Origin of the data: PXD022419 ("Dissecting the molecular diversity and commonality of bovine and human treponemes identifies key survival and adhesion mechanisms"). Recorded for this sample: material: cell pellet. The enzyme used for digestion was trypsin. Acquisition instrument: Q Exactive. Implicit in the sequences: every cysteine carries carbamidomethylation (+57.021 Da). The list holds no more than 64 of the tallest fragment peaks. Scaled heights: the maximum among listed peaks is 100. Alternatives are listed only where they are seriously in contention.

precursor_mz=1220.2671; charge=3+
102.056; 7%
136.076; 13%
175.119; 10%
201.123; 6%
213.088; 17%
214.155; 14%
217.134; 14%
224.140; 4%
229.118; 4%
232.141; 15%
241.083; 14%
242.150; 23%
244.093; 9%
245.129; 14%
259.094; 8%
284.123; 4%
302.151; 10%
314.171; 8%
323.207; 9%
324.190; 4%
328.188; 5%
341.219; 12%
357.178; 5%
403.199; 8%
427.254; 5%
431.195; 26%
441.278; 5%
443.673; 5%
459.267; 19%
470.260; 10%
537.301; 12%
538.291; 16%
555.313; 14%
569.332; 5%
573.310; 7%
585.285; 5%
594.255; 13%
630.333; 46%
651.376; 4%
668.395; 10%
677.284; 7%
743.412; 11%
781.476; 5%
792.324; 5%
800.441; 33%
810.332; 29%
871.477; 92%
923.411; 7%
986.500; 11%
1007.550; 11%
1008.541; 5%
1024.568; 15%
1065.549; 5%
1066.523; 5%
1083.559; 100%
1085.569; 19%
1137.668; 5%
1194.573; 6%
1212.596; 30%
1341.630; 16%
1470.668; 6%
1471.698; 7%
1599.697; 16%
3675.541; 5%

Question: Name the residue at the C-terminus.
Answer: Arginine, written R.

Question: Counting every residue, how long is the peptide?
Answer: Its length is 34 residues.

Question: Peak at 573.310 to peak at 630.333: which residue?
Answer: The two peaks differ by 57.023; this matches glycine (G), residue mass 57.021.

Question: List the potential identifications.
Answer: QIVVDLLNELPFGEYTDIEEEEPDAGLGNGGLGR - 0.99

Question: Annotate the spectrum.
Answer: 102.056 -> Imm-E | 136.076 -> Imm-Y | 175.119 -> y1 | 201.123 -> int. DL-CO | 213.088 -> int. PD | 214.155 -> a2 | 217.134 -> int. PF-CO | 224.140 -> b2-H2O | 229.118 -> int. DL | 232.141 -> y2 | 241.083 -> int. EE-H2O | 242.150 -> b2 | 244.093 -> int. NE | 245.129 -> int. PF | 259.094 -> int. EE | 284.123 -> int. PDA | 302.151 -> int. PFG | 314.171 -> int. VVD | 323.207 -> b3-H2O | 324.190 -> b3-NH3 | 328.188 -> int. VDL | 341.219 -> b3 | 357.178 -> int. LNE | 427.254 -> int. IVVD | 431.195 -> int. PFGE | 459.267 -> y5 | 470.260 -> int. LLNE | 537.301 -> b5-H2O | 538.291 -> b5-NH3 | 555.313 -> b5 | 573.310 -> y6 | 594.255 -> int. PFGEY | 630.333 -> y7 | 651.376 -> b6-NH3 | 668.395 -> b6 | 743.412 -> y8 | 781.476 -> b7 | 800.441 -> y9 | 871.477 -> y10 | 986.500 -> y11 | 1007.550 -> b9-NH3 | 1024.568 -> b9 | 1065.549 -> y12-H2O | 1066.523 -> y12-NH3 | 1083.559 -> y12 | 1137.668 -> b10 | 1194.573 -> y13-H2O | 1212.596 -> y13 | 1341.630 -> y14 | 1470.668 -> y15 | 1599.697 -> y16

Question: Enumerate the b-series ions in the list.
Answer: b2, b3, b5, b6, b7, b9 and b10.

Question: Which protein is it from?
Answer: Alpha-1,4 glucan phosphorylase (glgP, A0A0B7H314, Treponema phagedenis), residues 87 to 120.

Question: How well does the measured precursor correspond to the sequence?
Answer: Since the calculated m/z is 1220.2635, the error works out to +3.0 ppm.

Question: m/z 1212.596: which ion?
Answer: m/z 1212.596 represents y13, namely the last 13 residues (EPDAGLGNGGLGR), charge 1+.